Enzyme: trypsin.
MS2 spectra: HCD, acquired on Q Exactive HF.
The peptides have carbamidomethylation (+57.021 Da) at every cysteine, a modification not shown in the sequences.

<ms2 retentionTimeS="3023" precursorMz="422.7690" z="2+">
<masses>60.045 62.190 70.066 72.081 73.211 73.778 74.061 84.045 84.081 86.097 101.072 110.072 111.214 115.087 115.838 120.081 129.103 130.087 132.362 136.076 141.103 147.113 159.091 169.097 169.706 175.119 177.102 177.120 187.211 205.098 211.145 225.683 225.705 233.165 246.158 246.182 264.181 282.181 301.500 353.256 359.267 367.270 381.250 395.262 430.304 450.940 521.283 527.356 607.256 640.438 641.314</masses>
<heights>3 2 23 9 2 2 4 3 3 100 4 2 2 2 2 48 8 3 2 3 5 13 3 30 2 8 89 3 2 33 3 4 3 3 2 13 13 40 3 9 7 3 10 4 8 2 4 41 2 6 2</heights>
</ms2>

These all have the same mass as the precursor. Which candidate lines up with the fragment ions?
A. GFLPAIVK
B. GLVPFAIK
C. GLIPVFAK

Answer: A

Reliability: 0.99
Explained peaks: 70.066 P immonium, 72.081 V immonium, 84.081 K-NH3 immonium, 86.097 L/I immonium, 120.081 F immonium, 129.103 y1-H2O, 130.087 y1-NH3, 141.103 int(PA-CO), 147.113 y1, 169.097 int(PA), 177.102 a2, 205.098 b2, 211.145 int(LP), 246.182 y2, 264.181 y5^2+, 282.181 int(LPA), 359.267 y3, 381.250 int(PAIV), 430.304 y4, 527.356 y5, 640.438 y6